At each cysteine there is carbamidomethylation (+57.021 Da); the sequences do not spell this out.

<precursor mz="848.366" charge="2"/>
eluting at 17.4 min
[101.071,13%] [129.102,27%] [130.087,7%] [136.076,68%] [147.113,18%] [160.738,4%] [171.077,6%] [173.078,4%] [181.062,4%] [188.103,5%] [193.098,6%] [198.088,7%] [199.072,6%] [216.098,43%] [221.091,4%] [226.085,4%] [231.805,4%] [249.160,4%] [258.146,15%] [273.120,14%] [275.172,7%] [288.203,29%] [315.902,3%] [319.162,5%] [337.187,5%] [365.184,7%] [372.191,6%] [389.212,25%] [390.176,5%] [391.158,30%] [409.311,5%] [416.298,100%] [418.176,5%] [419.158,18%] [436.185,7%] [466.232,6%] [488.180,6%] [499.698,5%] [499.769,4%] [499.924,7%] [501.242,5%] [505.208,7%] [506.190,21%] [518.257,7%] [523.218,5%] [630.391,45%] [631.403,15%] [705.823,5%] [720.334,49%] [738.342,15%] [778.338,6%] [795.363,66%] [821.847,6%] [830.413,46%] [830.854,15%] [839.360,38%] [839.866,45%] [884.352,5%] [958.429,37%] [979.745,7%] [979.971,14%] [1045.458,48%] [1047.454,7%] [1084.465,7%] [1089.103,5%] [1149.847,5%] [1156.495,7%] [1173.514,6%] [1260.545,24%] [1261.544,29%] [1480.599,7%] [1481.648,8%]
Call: QSGYSQSYGGYENQK (prob. 99%)
Monoisotopic mass: 1694.7172 Da
Bonds covered: 12 of 14
Protein: TATA-binding protein-associated factor 2N (TAF15, Q92804)
Species: Homo sapiens
Residues whose order the peaks leave open: Q1-S2, G10-Y11
Fragment matches:
| m/z | ion |
|---|---|
| 101.071 | a1 |
| 129.102 | y1-H2O |
| 130.087 | y1-NH3 |
| 136.076 | Y immonium |
| 147.113 | y1 |
| 188.103 | a2 |
| 193.098 | int. GY-CO |
| 198.088 | b2-H2O |
| 199.072 | b2-NH3 |
| 216.098 | b2 |
| 221.091 | int. GY |
| 258.146 | y2-NH3 |
| 273.120 | b3 |
| 275.172 | y2 |
| 372.191 | y3-NH3 |
| 389.212 | y3 |
| 418.176 | b4-H2O |
| 419.158 | b4-NH3 |
| 436.185 | b4 |
| 505.208 | b5-H2O |
| 506.190 | b5-NH3 |
| 518.257 | y4 |
| 523.218 | b5 |
| 720.334 | y6-H2O |
| 738.342 | y6 |
| 778.338 | y7-NH3 |
| 795.363 | y7 |
| 839.360 | p-H2O(2+) |
| 839.866 | p-H2O(2+) M+1 |
| 958.429 | y8 |
| 1045.458 | y9 |
| 1156.495 | y10-NH3 |
| 1173.514 | y10 |
| 1260.545 | y11 |
| 1261.544 | y11 M+1 |

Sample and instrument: Sample origin: Homo sapiens. Recorded for this sample: method: Q Exactive, LC-MS/MS. Fragmentation technique: HCD.